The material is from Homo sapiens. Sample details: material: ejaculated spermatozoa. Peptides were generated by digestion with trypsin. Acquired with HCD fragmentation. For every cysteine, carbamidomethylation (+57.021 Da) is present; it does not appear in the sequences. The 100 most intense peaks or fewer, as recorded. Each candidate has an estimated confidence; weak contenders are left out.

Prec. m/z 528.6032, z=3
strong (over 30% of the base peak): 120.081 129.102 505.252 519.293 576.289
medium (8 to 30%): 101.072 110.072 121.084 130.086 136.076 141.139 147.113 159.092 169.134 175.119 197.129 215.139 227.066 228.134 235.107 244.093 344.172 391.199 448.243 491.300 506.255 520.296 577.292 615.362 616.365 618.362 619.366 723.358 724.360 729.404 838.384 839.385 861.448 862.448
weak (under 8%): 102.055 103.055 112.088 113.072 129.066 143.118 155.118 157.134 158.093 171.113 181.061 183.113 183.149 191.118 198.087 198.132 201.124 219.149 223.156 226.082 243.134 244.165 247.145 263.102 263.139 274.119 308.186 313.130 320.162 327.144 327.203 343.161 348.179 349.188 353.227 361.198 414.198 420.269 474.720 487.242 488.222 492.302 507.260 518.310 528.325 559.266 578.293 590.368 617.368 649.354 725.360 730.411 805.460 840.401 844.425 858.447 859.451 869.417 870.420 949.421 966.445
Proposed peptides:
  KYGVAVQDFAGSWR - near certain
Modifications: none
Matched intensity: 66%
Cleavages seen: 9 of 13
Source protein: Calmin (CLMN, Q96JQ2)
Residues: 203-216
Species: Homo sapiens
Order taken from the database: K1-G3, V4-A5, G11-S12
Fragment ions:
y1 175.119
y2 361.198
y4 505.252
y5 576.289
y6 723.358
y7 838.384
y8 966.445
b3 349.188
b5 519.293
b6 618.362
b8 861.448
y1-NH3 158.093
y2-NH3 344.172
y4-H2O 487.242
y4-NH3 488.222
y5-NH3 559.266
y8-NH3 949.421
y8-H2O++ 474.720
b8-NH3 844.425
a5 491.300
a6 590.368
internal AG 129.066
internal VA-CO 143.118
internal VA 171.113
internal VQ 228.134
internal DF-CO 235.107
internal QD 244.093
internal DF 263.102
internal SW 274.119
internal YGV 320.162
internal GVAV 327.203
internal VQD 343.161
internal YGVA 391.199
internal AVQD 414.198
Q immonium 101.072
R-NH3 immonium 112.088
F immonium 120.081
Y immonium 136.076
W immonium 159.092
F immonium M+1 121.084
a5 M+1 492.302
y4 M+1 506.255
y4 M+2 507.260
b5 M+1 520.296
y5 M+1 577.292
y5 M+2 578.293
b6 M+1 619.366
y6 M+1 724.360
y6 M+2 725.360
y7 M+1 839.385
b8 M+1 862.448